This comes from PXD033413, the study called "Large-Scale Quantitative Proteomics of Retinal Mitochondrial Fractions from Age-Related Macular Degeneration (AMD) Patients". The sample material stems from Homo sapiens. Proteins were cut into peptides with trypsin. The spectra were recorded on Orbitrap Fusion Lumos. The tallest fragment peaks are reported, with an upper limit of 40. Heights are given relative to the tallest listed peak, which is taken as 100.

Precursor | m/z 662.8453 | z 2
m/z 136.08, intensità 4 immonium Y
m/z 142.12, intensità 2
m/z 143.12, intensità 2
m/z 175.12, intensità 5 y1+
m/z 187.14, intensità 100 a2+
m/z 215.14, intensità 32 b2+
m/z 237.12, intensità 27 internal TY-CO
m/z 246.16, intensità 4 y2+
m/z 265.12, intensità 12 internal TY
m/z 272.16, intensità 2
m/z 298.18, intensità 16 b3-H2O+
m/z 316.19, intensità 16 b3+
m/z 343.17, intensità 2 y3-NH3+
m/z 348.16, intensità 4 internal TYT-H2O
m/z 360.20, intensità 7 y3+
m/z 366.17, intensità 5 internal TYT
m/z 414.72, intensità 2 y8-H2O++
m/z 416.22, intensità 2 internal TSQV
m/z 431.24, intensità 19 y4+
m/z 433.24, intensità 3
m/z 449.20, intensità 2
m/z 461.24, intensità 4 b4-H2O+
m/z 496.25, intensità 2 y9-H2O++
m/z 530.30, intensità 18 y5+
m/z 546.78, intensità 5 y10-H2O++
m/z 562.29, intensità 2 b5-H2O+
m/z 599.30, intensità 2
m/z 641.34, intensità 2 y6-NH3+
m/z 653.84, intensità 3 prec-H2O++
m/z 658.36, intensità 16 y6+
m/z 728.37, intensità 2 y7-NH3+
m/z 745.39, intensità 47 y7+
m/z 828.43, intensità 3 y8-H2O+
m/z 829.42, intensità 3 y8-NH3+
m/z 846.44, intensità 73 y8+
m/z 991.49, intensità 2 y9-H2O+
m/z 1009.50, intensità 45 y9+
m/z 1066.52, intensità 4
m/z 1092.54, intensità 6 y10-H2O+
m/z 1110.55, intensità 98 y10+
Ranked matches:
  TITYTSQVANAR	99%
Modified residues: none; Molecular formula: C56H93N17O20; Precursor error: -1.7 ppm; Intensity explained: 97%; Backbone bonds with an ion: 10 of 11; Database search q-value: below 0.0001; From protein: Bestrophin-1 (BEST1, O76090); Protein positions: 2-13; Order not fixed by the main ion series: T1-I2